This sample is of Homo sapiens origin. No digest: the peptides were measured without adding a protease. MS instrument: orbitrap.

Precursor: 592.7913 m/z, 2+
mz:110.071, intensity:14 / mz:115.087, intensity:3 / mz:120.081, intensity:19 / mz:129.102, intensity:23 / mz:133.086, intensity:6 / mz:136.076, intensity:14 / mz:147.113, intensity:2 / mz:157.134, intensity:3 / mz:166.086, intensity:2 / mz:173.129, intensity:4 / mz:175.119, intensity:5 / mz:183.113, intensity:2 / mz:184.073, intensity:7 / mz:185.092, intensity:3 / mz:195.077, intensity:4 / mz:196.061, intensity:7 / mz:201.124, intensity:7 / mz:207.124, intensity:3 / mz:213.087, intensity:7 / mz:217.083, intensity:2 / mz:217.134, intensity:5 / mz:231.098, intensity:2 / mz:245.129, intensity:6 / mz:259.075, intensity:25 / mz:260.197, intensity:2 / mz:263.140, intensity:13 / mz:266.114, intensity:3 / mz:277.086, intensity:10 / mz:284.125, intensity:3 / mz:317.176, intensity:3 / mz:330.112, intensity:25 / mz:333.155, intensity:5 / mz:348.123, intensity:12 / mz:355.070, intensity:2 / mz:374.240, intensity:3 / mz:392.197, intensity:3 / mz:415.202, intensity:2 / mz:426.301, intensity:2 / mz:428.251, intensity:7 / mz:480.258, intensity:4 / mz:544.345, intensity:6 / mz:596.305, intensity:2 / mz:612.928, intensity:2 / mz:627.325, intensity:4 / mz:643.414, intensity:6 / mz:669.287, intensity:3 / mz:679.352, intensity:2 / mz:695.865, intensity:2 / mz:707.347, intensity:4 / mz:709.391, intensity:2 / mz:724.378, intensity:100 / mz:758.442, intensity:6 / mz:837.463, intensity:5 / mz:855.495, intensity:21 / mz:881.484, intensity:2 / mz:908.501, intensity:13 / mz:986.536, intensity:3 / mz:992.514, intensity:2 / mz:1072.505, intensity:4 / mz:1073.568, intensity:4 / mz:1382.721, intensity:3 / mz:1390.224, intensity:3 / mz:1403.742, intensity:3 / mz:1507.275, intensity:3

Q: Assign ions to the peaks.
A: 175.119 y(1) +R, 480.258 y(4) +FTG, 627.325 y(5) +F, 724.378 y(6) +P, 837.463 y(7) +I, 908.501 y(8) +A, 277.086 b(2) +EM(ox), 348.123 b(3) +A, 707.347 y(6)-NH3, 213.087 b(2)-CH4SO, 259.075 b(2)-H2O, 284.125 b(3)-CH4SO, 330.112 b(3)-H2O, 217.134 PF-CO internal, 245.129 PF internal, 392.197 PFF internal, 120.081 imm(F)

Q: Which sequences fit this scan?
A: EM(ox)AIPFFTGR - very strong

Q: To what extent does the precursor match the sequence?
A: With a calculated m/z of 592.7921, the error comes to -1.3 ppm.

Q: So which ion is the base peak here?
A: m/z 724.378 corresponds to y(6), i.e. the last 6 residues (PFFTGR), charge 1+.

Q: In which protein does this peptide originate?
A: Antigen peptide transporter 1 (TAP1, Q03518), residues 201 to 210.

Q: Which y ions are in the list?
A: y1, y4, y5, y6, y7 and y8.